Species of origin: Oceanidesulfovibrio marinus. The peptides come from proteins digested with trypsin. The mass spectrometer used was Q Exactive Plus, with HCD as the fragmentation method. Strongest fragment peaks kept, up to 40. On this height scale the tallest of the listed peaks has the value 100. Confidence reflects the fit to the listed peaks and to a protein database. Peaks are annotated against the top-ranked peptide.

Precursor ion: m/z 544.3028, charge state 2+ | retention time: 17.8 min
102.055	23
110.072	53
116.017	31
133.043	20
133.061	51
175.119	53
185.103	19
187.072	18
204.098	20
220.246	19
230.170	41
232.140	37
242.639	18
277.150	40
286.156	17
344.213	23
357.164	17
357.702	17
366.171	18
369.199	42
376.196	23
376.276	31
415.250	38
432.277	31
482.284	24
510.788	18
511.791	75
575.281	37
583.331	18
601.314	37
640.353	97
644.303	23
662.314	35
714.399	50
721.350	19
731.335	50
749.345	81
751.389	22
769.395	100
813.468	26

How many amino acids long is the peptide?
8 amino acid residues.

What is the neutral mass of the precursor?
It is 1086.591 Da, since (m/z − 1.00728) × 2 gives that value.

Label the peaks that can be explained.
y1 = 133.061 | y2 = 204.098 | b1 = 344.213 | b3 = 601.314 | b4 = 714.399 | b5 = 813.468 | y2-NH3 = 187.072 | imm. E = 102.055 | intact tag = 230.170

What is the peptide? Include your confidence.
[+229.1629]-NQEIVAAN (99%)

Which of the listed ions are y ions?
y1 and y2.

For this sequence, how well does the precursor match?
+3.5 ppm, based on a calculated m/z of 544.3009.

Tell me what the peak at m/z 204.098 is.
The peak at m/z 204.098 belongs to y2, i.e. the last 2 residues (AN), charge 1+.